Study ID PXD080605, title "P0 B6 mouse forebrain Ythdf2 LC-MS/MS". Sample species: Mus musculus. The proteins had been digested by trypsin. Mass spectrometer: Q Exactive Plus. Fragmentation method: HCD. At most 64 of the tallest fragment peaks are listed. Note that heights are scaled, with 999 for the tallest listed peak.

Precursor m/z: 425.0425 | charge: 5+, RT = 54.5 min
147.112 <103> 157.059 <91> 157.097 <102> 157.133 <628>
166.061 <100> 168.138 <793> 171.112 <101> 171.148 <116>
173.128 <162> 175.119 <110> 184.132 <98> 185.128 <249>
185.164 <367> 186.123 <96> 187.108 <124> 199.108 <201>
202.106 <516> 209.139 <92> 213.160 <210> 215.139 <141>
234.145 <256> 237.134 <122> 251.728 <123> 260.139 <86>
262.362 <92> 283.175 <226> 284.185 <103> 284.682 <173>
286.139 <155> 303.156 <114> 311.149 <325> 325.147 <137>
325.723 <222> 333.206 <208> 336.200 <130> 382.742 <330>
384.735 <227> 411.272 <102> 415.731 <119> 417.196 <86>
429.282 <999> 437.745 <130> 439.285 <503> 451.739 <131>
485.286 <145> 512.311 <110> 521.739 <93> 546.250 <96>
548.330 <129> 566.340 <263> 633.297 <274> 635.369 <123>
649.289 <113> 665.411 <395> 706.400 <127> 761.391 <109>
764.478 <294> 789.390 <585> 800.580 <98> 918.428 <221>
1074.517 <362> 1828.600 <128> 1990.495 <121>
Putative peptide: GVDRTPYLGDVAIVVHPGKK - 99%
Mods: none
Chemical formula: C96H157N27O27
Precursor mass error: +0.9 ppm
Intensity explained: 38%
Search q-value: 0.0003
Protein: Dihydropyrimidinase-related protein 5 (Dpysl5, Q9EQF6)
What each peak is: y1 147.11, y4 429.28, y5 566.34, y6 665.41, y6++ 333.21, y7 764.48, y7++ 382.74, y8++ 439.29, b2 157.10, b7 789.39, b8++ 451.74, b10 1074.52, y4-H2O 411.27, a7 761.39, internal-PGK 283.18, internal-LGD 286.14, internal-VVH 336.20